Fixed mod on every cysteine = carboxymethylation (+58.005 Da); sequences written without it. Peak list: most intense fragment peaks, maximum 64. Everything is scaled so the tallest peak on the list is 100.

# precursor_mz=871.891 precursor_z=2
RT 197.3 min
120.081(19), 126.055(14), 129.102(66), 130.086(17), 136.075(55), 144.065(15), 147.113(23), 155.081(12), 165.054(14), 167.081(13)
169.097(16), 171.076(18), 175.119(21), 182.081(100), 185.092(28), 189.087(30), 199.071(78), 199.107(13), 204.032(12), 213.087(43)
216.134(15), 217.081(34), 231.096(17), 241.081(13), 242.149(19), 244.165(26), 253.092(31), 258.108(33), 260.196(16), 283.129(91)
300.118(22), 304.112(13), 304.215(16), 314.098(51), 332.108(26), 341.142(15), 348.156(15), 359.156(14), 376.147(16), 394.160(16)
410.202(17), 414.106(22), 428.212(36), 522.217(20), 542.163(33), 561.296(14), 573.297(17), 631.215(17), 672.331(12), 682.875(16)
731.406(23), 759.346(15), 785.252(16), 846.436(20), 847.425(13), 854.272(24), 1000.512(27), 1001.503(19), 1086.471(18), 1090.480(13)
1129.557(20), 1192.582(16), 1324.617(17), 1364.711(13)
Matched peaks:
182.081  y1
283.129  y2
217.081  b2
332.108  b3
631.215  b6
394.160  y3-H2O
522.217  y4-H2O
199.071  b2-H2O
314.098  b3-H2O
189.087  a2
304.112  a3
300.118  internal-PDS
341.142  internal-QET-H2O
359.156  internal-QET
428.212  internal-PDSK
672.331  internal-PDSKPF
120.081  imm. F
136.075  imm. Y
Candidates:
1) DTDPDSKPFSLQETY, fairly high
Modifications: none | Elemental formula: C76H111N17O30 | Matched intensity: 42% | Bond coverage: 5 of 14 | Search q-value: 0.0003 | Measured neutral mass: 1741.767 Da | Cleavage: one end was not made by the enzyme

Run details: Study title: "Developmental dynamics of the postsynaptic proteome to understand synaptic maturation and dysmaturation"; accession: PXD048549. The study covers Callithrix jacchus and Mus musculus. Postsynaptic density purified by differential and sucrose gradient centrifugation; reduction, carboxymethylation, desalting, trypsin digestion; nano-LC C18 250 min gradient on Q Exactive HF-X, positive mode, top-10 data-dependent acquisition, label-free quantification. Recorded for this sample: health: normal; time: adult; extract: postsynaptic density fraction. The enzyme used for digestion was trypsin. The spectra come from Q Exactive HF-X, and fragmentation was by HCD.